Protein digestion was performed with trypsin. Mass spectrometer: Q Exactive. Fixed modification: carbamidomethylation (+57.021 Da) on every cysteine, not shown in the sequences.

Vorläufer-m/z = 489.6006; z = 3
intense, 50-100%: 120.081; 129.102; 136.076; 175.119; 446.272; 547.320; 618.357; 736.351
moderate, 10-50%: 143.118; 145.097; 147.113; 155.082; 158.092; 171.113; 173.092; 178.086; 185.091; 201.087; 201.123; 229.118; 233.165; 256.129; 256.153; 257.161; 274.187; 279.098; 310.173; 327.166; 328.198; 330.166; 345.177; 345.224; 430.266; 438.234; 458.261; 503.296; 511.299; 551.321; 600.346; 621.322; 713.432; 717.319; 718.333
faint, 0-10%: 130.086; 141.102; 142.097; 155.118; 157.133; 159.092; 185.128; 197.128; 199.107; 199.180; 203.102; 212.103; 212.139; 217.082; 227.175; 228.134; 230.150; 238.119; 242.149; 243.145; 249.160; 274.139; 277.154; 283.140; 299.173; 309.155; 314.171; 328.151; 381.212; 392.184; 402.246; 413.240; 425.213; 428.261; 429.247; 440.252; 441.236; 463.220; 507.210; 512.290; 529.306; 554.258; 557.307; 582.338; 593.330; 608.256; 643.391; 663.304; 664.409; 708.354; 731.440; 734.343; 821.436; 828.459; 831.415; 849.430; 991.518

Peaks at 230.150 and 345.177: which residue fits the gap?
The two peaks differ by 115.027; this matches aspartate (D), residue mass 115.027.

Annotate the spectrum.
y1 at 175.12, y2 at 274.19, y3 at 345.22, y4 at 446.27, y5 at 547.32, y6 at 618.36, y7 at 731.44, b2 at 230.15, b3 at 345.18, b3++ at 173.09, b4 at 458.26, b5 at 621.32, b6 at 736.35, b7 at 849.43, y1-NH3 at 158.09, y2-NH3 at 257.16, y3-NH3 at 328.20, y4-H2O at 428.26, y4-NH3 at 429.25, y5-H2O at 529.31, y6-H2O at 600.35, y7-H2O at 713.43, y8-H2O at 828.46, y9-H2O at 991.52, b2-H2O at 212.14, b3-H2O at 327.17, b3-NH3 at 328.15, b4-H2O at 440.25, b4-NH3 at 441.24, b6-H2O at 718.33, a4 at 430.27, a5 at 593.33, a6 at 708.35, a7 at 821.44, int. AV-CO at 143.12, int. IA-CO at 157.13, int. AV at 171.11, int. TT-H2O at 185.09, int. IA at 185.13, int. DI-CO at 201.12, int. TT at 203.10, int. TD at 217.08, int. DI at 229.12, int. IY-CO at 249.16, int. ATT-H2O at 256.13, int. ATT at 274.14, int. IY at 277.15, int. YD at 279.10, int. TDI at 330.17, int. DIY at 392.18, int. YDIA at 463.22, int. DIYD at 507.21, immonium Y at 136.08

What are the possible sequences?
1) KTDIYDIATTAVR (confidence 99%)

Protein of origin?
Uncharacterized protein (TDE_1586, Q73MC3), residues 77 to 89.

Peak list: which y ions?
y1, y2, y3, y4, y5, y6 and y7.

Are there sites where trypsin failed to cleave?
Count: 1. Location: after K1.